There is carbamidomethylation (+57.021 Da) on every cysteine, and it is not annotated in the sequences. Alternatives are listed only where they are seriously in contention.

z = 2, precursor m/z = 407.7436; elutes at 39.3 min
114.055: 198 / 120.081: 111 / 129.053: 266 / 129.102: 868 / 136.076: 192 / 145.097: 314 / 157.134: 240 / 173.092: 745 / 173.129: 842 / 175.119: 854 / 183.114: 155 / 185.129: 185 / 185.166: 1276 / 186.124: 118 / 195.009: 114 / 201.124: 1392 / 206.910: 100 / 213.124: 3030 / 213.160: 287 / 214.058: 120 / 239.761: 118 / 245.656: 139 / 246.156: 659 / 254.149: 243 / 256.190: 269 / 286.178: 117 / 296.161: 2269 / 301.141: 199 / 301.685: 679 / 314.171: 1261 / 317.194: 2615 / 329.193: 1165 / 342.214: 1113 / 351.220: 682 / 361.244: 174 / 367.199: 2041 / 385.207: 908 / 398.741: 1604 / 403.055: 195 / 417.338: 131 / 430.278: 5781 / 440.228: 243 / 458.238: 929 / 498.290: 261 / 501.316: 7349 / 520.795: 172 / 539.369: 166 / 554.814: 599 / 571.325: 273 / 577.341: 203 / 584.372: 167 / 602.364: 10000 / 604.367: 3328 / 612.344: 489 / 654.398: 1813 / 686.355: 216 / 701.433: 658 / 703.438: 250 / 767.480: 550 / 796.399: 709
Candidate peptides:
- [+42.0106]-AVTALAAR (very strong)
Modifications: acetylation on the N-terminus
Molecular formula: C35H63N11O11
Precursor mass error: +2.2 ppm
Bonds covered: 7 of 7
Protein: ATPase inhibitor, mitochondrial (ATP5IF1, Q9UII2)
Position in protein: 2-9
Organism: Homo sapiens
What each peak is: 602.364: y6, 501.316: y5, 430.278: y4, 213.124: b2, 317.194: y3, 296.161: b3-H2O, 367.199: b4-H2O, 398.741: precursor-H2O^2+, 201.124: int. VT, 314.171: b3, 342.214: y7-H2O^2+, 385.207: b4, 175.119: y1, 173.129: int. VT-CO, 173.092: int. TA, 351.220: y7^2+, 301.685: y6^2+, 246.156: y2, 701.433: y7, 145.097: int. TA-CO, 498.290: b5, 114.055: b1, 185.129: a2, 183.114: int. VT-H2O, 286.178: a3

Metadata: Sample species: Homo sapiens. Enzymatic digestion was performed using trypsin. The method of fragmentation was HCD.